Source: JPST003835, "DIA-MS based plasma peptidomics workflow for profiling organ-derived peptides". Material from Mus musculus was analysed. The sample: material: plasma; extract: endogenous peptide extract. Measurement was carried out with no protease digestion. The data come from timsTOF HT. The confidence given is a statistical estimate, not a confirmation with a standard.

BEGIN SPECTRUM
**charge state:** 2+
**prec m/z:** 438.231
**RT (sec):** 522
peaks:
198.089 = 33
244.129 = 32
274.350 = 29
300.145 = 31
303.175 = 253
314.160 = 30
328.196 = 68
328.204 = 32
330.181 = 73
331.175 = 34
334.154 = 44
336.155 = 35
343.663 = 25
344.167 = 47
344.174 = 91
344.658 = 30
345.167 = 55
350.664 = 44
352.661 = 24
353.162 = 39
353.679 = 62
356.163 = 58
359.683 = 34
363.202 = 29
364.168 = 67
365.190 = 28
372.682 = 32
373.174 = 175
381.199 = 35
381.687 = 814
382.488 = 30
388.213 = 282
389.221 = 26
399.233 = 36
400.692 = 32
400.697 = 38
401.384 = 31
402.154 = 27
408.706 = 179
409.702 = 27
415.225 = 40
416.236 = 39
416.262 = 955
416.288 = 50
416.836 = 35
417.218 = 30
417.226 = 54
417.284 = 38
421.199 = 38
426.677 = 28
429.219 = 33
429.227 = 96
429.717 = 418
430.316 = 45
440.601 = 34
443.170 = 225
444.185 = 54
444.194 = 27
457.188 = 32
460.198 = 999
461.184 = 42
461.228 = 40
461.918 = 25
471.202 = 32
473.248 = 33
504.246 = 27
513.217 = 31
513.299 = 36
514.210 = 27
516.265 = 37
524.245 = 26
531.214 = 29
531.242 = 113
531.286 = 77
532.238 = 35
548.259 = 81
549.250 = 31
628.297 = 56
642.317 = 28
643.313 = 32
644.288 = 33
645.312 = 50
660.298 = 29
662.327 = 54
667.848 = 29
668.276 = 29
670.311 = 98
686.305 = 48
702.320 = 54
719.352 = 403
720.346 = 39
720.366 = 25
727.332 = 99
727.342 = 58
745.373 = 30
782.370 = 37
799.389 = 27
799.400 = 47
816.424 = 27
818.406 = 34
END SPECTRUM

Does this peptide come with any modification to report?
None to report.

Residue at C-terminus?
Leucine or isoleucine, written L/I.

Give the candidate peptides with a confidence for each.
RGMDARGL - 99%

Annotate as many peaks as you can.
- 416.26: y4
- 531.29: y5
- 662.33: y6
- 719.35: y7
- 345.17: b3
- 460.20: b4
- 531.24: b5
- 344.17: b6^2+
- 372.68: b7^2+
- 328.20: y3-NH3
- 399.23: y4-NH3
- 645.31: y6-NH3
- 702.32: y7-NH3
- 443.17: b4-NH3
- 513.22: b5-H2O
- 514.21: b5-NH3
- 670.31: b6-NH3
- 727.33: b7-NH3
- 364.17: b7-NH3^2+
- 429.23: prec-H2O^2+
- 429.72: prec-NH3^2+